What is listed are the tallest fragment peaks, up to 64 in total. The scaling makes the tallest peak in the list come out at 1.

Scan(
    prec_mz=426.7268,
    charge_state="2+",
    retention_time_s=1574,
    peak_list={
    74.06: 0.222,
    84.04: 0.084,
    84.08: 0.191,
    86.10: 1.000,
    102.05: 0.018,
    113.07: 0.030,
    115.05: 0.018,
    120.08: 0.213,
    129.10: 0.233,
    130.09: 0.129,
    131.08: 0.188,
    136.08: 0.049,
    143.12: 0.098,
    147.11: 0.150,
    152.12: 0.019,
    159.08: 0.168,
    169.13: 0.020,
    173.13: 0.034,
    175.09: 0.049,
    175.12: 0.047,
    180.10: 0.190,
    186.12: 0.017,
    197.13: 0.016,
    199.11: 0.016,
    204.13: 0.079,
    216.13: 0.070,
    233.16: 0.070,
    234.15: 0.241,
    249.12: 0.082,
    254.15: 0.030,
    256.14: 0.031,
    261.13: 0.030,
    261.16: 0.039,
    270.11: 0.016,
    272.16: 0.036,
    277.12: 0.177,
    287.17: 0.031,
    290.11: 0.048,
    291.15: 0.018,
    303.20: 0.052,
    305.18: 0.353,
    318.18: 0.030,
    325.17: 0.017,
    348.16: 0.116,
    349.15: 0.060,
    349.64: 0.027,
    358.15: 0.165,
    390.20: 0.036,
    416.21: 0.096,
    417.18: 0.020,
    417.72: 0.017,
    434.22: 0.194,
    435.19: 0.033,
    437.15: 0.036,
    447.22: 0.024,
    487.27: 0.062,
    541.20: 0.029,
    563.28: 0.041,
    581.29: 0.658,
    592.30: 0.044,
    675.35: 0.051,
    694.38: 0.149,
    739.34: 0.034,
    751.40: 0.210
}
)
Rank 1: TGIFEASK
Probability correct: 99%
Modifications: none; Calculated monoisotopic mass: 851.4389 Da; Error: +0.2 ppm; Explained intensity: 79%; Protein: EF-hand domain-containing protein (KIW84_065015, A0A9D4WFK9); Residues: 593-600; Species: Pisum sativum; Residues the ladder does not order: none
Explained peaks:
147.11	y1 +K
234.15	y2 +S
305.18	y3 +A
434.22	y4 +E
581.29	y5 +F
291.15	y5^2
694.38	y6 +I
751.40	y7 +G
159.08	b2 +TG
272.16	b3 +I
129.10	y1-H2O
130.09	y1-NH3
216.13	y2-H2O
287.17	y3-H2O
416.21	y4-H2O
563.28	y5-H2O
254.15	b3-H2O
74.06	a1
131.08	a2
417.72	precursor-H2O^2
233.16	int(IF-CO)
249.12	int(FE-CO)
261.16	int(IF)
277.12	int(FE)
318.18	int(GIF)
348.16	int(FEA)
390.20	int(IFE)
435.19	int(FEAS)
447.22	int(GIFE)
84.04	imm(E-H2O)
84.08	imm(K-NH3)
86.10	imm(L/I)
102.05	imm(E)
120.08	imm(F)

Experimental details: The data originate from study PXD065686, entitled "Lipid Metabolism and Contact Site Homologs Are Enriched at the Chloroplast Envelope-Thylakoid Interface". Sample: Lathyrus oleraceus. Recorded for this sample: material: chloroplast membrane fraction; extract: sucrose gradient membrane fraction, in-gel tryptic digest. Proteolytic enzyme: trypsin. Instrument = Orbitrap Eclipse.